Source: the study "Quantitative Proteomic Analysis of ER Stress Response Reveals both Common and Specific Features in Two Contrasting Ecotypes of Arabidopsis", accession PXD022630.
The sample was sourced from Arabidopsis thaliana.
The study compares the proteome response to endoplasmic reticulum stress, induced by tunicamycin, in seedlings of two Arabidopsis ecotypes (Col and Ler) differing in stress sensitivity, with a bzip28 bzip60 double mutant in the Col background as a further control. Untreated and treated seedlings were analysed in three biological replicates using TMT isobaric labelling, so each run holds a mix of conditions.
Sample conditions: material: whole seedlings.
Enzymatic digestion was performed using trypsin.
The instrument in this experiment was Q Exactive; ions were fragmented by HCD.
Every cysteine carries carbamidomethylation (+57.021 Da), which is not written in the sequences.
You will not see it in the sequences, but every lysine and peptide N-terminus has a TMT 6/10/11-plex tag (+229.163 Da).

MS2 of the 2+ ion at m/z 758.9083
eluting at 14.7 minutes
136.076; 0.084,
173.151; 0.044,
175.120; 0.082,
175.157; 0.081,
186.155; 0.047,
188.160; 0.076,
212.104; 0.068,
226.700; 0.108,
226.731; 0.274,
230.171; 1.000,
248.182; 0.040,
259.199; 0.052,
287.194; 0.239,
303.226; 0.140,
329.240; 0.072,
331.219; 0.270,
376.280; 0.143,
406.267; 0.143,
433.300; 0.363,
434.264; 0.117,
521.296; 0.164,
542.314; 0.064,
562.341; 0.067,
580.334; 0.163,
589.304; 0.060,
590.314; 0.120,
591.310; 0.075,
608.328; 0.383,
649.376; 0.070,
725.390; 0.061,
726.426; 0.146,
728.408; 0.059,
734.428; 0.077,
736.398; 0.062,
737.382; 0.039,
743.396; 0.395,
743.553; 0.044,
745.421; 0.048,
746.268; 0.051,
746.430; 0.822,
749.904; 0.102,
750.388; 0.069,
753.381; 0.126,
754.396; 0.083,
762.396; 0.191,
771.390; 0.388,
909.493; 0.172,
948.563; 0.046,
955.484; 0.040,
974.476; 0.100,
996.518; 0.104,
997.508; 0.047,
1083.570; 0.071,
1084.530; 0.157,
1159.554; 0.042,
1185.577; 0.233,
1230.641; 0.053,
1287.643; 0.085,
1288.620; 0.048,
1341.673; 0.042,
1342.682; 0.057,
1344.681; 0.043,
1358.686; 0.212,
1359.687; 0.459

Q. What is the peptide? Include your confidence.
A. GFSSYPSEGK [90%]

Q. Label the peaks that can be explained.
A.
  136.076 Imm-Y
  230.171 whole tag
  259.199 a1
  287.194 b1
  376.280 y1
  406.267 a2
  433.300 y2
  434.264 b2
  521.296 b3
  562.341 y3
  580.334 a4
  590.314 b4-H2O
  591.310 b4-H2O isotope
  608.328 b4
  649.376 y4
  728.408 y5-H2O
  743.396 a5
  746.430 y5
  749.904 prec-H2O 2+
  750.388 prec-NH3 2+
  753.381 b5-H2O
  754.396 b5-H2O isotope
  771.390 b5
  909.493 y6
  955.484 b7
  996.518 y7
  997.508 y7 isotope
  1083.570 y8
  1084.530 b8
  1230.641 y9

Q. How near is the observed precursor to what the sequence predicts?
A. We calculate m/z 758.9060, so the error is +3.0 ppm.